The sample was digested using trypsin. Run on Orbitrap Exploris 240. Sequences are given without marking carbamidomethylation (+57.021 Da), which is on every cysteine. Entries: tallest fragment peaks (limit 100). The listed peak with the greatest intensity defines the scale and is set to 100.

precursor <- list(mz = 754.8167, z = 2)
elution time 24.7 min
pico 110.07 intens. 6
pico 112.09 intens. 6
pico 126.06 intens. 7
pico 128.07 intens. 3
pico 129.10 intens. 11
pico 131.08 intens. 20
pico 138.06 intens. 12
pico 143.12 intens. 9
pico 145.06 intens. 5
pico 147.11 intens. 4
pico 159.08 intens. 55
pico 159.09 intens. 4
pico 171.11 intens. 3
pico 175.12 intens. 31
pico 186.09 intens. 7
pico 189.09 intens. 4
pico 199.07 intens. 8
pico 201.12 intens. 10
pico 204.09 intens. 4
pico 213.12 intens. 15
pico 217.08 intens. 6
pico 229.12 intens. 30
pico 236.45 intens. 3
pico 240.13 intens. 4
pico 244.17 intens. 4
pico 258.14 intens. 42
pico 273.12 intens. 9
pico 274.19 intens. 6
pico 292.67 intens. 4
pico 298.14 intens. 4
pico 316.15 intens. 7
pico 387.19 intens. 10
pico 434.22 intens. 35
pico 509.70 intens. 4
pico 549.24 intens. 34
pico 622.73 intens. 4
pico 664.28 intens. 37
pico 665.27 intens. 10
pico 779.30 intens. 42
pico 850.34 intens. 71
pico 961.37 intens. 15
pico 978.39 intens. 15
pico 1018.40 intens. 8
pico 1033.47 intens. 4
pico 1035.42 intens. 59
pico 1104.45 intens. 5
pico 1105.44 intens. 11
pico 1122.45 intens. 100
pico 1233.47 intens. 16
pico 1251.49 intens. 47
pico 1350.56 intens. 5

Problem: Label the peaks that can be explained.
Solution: 175.12 y_1+ +R; 274.19 y_2+ +V; 434.22 y_3+ +C; 549.24 y_4+ +D; 664.28 y_5+ +D; 779.30 y_6+ +D; 850.34 y_7+ +A; 978.39 y_8+ +Q; 1035.42 y_9+ +G; 1122.45 y_10+ +S; 1251.49 y_11+ +E; 1350.56 y_12+ +V; 159.08 b_2+ +SA; 258.14 b_3+ +V; 387.19 b_4+ +E; 961.37 y_8-NH3+; 1018.40 y_9-NH3+; 509.70 y_9-NH3++; 1104.45 y_10-H2O+; 1233.47 y_11-H2O+; 240.13 b_3-H2O+; 131.08 a_2+; 143.12 AV-CO internal; 145.06 SG internal; 171.11 AV internal; 186.09 GQ internal; 189.09 ES-CO internal; 199.07 ES-H2O internal; 201.12 VE-CO internal; 217.08 ES internal; 229.12 VE internal; 273.12 SGQ internal; 316.15 VES internal; 112.09 R-NH3 immonium

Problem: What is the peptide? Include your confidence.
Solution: SAVESGQADDDCVR (99%)

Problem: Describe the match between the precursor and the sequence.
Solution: Referenced to the computed m/z of 754.8177, the error is -1.4 ppm.